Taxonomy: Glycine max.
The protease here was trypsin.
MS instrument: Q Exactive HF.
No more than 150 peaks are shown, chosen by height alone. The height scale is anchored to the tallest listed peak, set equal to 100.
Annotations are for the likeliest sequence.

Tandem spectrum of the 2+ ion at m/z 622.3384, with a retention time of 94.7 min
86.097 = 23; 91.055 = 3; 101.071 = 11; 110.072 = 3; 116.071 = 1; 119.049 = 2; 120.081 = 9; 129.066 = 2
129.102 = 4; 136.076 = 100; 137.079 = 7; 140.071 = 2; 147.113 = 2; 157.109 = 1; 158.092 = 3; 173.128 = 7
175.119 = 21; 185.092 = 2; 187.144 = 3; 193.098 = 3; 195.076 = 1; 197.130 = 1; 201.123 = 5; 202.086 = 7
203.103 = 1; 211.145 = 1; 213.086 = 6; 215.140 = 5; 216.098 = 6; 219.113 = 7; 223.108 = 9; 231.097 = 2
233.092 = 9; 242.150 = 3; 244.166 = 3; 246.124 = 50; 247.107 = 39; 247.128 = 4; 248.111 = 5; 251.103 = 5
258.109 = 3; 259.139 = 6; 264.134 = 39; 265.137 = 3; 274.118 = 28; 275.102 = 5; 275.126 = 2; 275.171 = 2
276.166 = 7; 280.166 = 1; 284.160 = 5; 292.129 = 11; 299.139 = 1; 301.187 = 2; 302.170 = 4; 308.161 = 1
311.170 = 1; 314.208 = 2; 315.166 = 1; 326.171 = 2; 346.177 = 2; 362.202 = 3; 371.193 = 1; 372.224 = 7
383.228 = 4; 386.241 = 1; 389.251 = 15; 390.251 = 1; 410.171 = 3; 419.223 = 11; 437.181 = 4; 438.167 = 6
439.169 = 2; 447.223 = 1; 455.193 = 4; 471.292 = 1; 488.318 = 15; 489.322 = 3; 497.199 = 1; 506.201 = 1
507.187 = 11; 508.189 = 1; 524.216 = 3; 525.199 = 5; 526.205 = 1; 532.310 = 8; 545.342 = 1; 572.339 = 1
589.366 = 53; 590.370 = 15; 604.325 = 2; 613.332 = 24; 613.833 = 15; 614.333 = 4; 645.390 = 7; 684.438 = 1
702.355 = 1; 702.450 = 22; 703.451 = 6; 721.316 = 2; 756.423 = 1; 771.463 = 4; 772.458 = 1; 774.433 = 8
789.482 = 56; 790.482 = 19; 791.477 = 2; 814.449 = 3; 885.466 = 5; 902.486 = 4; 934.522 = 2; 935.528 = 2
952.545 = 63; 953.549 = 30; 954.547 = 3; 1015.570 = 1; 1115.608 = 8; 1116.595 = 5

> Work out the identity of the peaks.
175.119 y(1) +R | 276.166 y(2) +T | 389.251 y(3) +L | 488.318 y(4) +V | 589.366 y(5) +T | 702.450 y(6) +L | 789.482 y(7) +S | 952.545 y(8) +Y | 1115.608 y(9) +Y | 292.129 b(2) +QY | 455.193 b(3) +Y | 157.109 y(1)-H2O | 158.092 y(1)-NH3 | 259.139 y(2)-NH3 | 372.224 y(3)-NH3 | 471.292 y(4)-NH3 | 572.339 y(5)-NH3 | 684.438 y(6)-H2O | 386.241 y(7)-H2O 2+ | 274.118 b(2)-H2O | 275.102 b(2)-NH3 | 437.181 b(3)-H2O | 438.167 b(3)-NH3 | 524.216 b(4)-H2O | 525.199 b(4)-NH3 | 101.071 a(1) | 264.134 a(2) | 613.332 parent-H2O 2+ | 173.128 internal-SL-CO | 187.144 internal-LT-CO | 197.130 internal-LT-H2O | 201.123 internal-SL | 215.140 internal-LT | 223.108 internal-YS-CO | 233.092 internal-YS-H2O | 251.103 internal-YS | 284.160 internal-SLT-H2O | 302.170 internal-SLT | 314.208 internal-LTV | 86.097 L/I immonium | 136.076 Y immonium | 137.079 Y immonium isotope | 265.137 a(2) isotope | 390.251 y(3) isotope | 439.169 b(3)-NH3 isotope | 489.322 y(4) isotope | 526.205 b(4)-NH3 isotope | 590.370 y(5) isotope | 613.833 parent-H2O 2+ isotope | 614.333 parent-H2O 2+ 2nd isotope | 703.451 y(6) isotope | 790.482 y(7) isotope | 953.549 y(8) isotope | 954.547 y(8) 2nd isotope

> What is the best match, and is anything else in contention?
QYYSLTVLTR
How sure: 0.99
Likely also present: ETLQEIIGSGAK [z=2] - 147.113 y(1) | 231.097 b(2) | 275.171 y(3) | 362.202 y(4) | 419.223 y(5) | 532.310 y(6) | 645.390 y(7) | 774.433 y(8)